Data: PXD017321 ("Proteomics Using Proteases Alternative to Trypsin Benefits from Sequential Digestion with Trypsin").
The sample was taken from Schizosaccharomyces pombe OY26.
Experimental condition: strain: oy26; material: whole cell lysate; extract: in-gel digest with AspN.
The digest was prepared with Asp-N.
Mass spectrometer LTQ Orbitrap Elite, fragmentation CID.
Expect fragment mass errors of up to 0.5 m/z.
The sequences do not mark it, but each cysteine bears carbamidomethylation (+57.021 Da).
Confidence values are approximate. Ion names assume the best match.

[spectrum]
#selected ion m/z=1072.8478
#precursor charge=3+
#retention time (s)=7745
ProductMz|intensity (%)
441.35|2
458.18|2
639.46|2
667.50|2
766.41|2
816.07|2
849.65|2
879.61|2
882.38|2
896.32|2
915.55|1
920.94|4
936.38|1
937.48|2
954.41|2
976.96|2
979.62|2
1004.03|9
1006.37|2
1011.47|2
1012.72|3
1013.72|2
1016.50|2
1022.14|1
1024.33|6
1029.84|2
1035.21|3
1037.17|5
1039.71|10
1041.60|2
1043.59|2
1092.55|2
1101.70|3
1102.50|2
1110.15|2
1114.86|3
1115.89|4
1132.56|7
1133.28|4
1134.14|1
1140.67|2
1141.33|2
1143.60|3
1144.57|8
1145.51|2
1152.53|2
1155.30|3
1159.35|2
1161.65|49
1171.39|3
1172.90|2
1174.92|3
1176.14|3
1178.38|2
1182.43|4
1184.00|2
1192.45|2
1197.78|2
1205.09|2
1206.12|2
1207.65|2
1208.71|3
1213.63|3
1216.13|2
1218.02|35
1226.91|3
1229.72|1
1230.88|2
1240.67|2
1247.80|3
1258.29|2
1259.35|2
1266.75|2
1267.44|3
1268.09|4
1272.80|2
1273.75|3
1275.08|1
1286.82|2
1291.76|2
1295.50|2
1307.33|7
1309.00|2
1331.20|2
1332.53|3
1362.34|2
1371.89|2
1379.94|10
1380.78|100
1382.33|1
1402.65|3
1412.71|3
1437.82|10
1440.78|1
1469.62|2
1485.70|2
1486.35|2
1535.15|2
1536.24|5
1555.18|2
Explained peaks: 896.32 b8, 1004.03 y17²⁺, 1039.71 y18²⁺, 1101.70 y9, 1102.50 y9 M+1, 1132.56 y19²⁺, 1218.02 y21²⁺, 1379.94 y24²⁺
Best candidate: DDLNPEVLGWAGSVYERTLGEEKYTFVE
Assignment confidence: 0.99
Mods: none
Formula: C145H214N34O49
Theoretical neutral mass: 3215.5299 Da
Backbone bonds with an ion: 7 of 27
Source protein: T-complex protein 1 subunit zeta (cct6, O94515)
Protein positions: 336-363
Organism: Schizosaccharomyces pombe